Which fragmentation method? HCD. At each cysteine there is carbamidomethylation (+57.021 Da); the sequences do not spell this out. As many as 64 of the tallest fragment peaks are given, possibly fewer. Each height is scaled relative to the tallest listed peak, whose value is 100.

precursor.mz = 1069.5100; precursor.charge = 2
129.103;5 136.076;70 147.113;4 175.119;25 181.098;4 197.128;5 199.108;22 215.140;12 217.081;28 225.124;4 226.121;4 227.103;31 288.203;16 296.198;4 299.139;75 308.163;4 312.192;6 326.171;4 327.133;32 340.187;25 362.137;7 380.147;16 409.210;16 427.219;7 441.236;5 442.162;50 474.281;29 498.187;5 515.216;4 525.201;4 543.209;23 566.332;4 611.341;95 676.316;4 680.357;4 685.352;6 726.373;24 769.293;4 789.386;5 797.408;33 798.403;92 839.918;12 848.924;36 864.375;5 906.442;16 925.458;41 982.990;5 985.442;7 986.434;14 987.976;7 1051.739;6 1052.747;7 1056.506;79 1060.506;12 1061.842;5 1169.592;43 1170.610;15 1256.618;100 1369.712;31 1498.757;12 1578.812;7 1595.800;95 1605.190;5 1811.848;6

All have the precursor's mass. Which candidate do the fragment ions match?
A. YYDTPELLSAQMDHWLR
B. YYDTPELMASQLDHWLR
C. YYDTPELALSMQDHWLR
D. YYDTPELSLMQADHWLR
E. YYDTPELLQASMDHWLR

Option: D; peptide: YYDTPELSLMQADHWLR.

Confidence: very strong
Marked peaks: 1256.618: y10; 1595.800: y13; 611.341: y4; 798.403: y13^2+; 1056.506: y8; 299.139: a2; 136.076: Y immonium; 442.162: b3; 1169.592: y9; 925.458: y7; 848.924: y14^2+; 797.408: y6; 327.133: b2; 1369.712: y11; 227.103: internal-PE; 474.281: y3; 217.081: internal-DT; 340.187: internal-PEL; 175.119: y1; 726.373: y5; 543.209: b4; 199.108: internal-TP; 906.442: y15^2+; 380.147: internal-YDT; 288.203: y2; 1498.757: y12; 1060.506: precursor-18^2+; 839.918: y14-18^2+; 987.976: y16^2+; 427.219: internal-PELS; 362.137: internal-YDT-18; 685.352: y11^2+; 1811.848: y15; 441.236: internal-TPEL; 789.386: y13-18^2+; 864.375: b7-18; 181.098: internal-TP-18; 769.293: b6; 515.216: a4; 525.201: b4-18